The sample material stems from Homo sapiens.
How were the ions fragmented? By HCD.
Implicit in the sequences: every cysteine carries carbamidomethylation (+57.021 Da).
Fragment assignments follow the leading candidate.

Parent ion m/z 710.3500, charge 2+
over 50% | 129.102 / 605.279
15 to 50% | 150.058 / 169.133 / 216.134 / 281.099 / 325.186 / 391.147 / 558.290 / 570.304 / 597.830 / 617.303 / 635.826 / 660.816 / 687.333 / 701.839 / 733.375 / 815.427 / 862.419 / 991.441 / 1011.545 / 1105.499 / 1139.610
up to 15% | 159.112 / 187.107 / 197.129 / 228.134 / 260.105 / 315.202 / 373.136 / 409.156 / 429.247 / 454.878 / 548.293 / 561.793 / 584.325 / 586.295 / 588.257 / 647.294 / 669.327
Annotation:
y1 150.06
y2 281.10
y3 409.16
y5 605.28
y6 733.38
y7 862.42
y9 1105.50
y10 2+ 617.30
y11 2+ 660.82
b2 187.11
b3 315.20
b4 429.25
b5 558.29
b6 687.33
b7 815.43
b9 1011.55
b10 1139.61
b10 2+ 570.30
b11 2+ 635.83
y3-H2O 391.15
y5-NH3 588.26
b6-H2O 669.33
b10-NH3 2+ 561.79
a2 159.11
precursor-NH3 2+ 701.84
int. PV-CO 169.13
int. PV 197.13
int. SK 216.13
int. VQ 228.13
int. QM 260.11
int. PVQ 325.19
int. NEE 373.14
Top hit: VSKNEEKPVQMM
Confidence in the match: fairly confident, 90%
Modified residues: none
Chemical formula: C59H102N16O20S2
Precursor error: -3.0 ppm
Bond coverage: 10 of 11
Protein's organism: Homo sapiens
Precursor neutral mass: 1418.685 Da
Residues the ladder does not order: P8-V9